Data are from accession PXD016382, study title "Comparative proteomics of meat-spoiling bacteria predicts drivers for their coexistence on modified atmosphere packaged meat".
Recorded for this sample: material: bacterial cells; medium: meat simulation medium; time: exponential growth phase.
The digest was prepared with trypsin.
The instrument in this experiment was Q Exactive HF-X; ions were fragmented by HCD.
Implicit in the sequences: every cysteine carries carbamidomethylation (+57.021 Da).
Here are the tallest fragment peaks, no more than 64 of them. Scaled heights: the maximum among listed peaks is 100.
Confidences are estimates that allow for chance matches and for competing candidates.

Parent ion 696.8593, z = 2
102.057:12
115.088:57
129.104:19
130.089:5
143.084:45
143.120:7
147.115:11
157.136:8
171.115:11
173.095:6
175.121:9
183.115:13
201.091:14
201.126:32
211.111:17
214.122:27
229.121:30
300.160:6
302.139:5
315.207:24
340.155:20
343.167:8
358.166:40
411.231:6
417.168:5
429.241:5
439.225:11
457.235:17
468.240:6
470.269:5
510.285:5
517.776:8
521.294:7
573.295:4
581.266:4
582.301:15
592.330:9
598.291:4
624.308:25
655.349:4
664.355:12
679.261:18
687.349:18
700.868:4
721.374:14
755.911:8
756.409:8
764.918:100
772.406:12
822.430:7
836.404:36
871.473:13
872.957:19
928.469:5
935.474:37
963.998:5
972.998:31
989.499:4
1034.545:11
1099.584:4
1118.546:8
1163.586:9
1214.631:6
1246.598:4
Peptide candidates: {"EVEVVDEAAM[+15.9949]KR isolated at M+1": "90%"}
Bond coverage: 8 of 11 | Measured neutral mass: 1391.704 Da (M+1 peak) | Residues the ladder does not order: E1-V2, A9-K11
Ions assigned:
102.057:12 <a1>
115.088:57 <n/a>
129.104:19 <n/a>
130.089:5 <n/a>
143.084:45 <n/a>
143.120:7 <n/a>
147.115:11 <n/a>
157.136:8 <n/a>
171.115:11 <n/a>
173.095:6 <n/a>
175.121:9 <y1>
183.115:13 <n/a>
201.091:14 <n/a>
201.126:32 <a2>
211.111:17 <b2-H2O>
214.122:27 <n/a>
229.121:30 <b2>
300.160:6 <n/a>
302.139:5 <n/a>
315.207:24 <n/a>
340.155:20 <b3-H2O>
343.167:8 <n/a>
358.166:40 <b3>
411.231:6 <n/a>
417.168:5 <n/a>
429.241:5 <a4>
439.225:11 <b4-H2O>
457.235:17 <b4>
468.240:6 <y8(2+)>
470.269:5 <n/a>
510.285:5 <n/a>
517.776:8 <y9(2+)>
521.294:7 <y4>
573.295:4 <y10-H2O(2+)>
581.266:4 <n/a>
582.301:15 <y10(2+)>
592.330:9 <y5>
598.291:4 <n/a>
624.308:25 <n/a>
655.349:4 <n/a>
664.355:12 <prec-CH4SO(2+)>
679.261:18 <n/a>
687.349:18 <prec-H2O(2+)>
700.868:4 <n/a>
721.374:14 <y6>
755.911:8 <n/a>
756.409:8 <n/a>
764.918:100 <n/a>
772.406:12 <y7-CH4SO>
822.430:7 <n/a>
836.404:36 <y7>
871.473:13 <y8-CH4SO>
872.957:19 <n/a>
928.469:5 <n/a>
935.474:37 <y8>
963.998:5 <n/a>
972.998:31 <n/a>
989.499:4 <n/a>
1034.545:11 <y9>
1099.584:4 <y10-CH4SO>
1118.546:8 <n/a>
1163.586:9 <y10>
1214.631:6 <n/a>
1246.598:4 <n/a>